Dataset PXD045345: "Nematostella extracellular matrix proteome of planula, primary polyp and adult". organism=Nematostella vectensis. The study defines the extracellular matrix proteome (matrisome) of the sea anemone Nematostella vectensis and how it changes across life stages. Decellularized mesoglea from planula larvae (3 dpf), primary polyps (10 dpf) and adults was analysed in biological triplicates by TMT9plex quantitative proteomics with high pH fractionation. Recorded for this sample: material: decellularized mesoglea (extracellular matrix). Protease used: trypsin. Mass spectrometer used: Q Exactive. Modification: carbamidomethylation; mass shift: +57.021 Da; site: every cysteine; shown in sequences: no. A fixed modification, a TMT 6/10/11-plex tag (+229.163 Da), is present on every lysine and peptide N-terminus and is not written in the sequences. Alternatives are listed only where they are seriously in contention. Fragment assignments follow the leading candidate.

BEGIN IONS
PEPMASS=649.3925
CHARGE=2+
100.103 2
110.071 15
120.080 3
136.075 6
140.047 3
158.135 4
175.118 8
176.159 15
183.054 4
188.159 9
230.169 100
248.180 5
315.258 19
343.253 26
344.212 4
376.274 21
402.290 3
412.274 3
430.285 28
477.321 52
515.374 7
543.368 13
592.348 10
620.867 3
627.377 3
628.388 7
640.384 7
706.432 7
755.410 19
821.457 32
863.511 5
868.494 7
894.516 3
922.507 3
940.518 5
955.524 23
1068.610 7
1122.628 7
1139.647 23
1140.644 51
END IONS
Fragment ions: y1 at 376.274; y2 at 477.321; y3 at 592.348; y4 at 755.410; y5 at 868.494; y6 at 955.524; b1 at 343.253; b2 at 430.285; b3 at 543.368; b4 at 706.432; b5 at 821.457; b6 at 922.507; b2-H2O at 412.274; a1 at 315.258; a2 at 402.290; a3 at 515.374; precursor-H2O^2 at 640.384; immonium Y at 136.075; whole tag at 230.169
First choice: LSIYDTK (confidence 99%)
PTMs: only the fixed ones; Error: +0.7 ppm; Share of listed intensity explained: 67%; Backbone bonds with an ion: 6 of 6; Protein match: Uncharacterized protein (NEMVEDRAFT_v1g53826, A7S3Y1); Location: 96-102; Protein's organism: Nematostella vectensis; Stretches of unproven order: none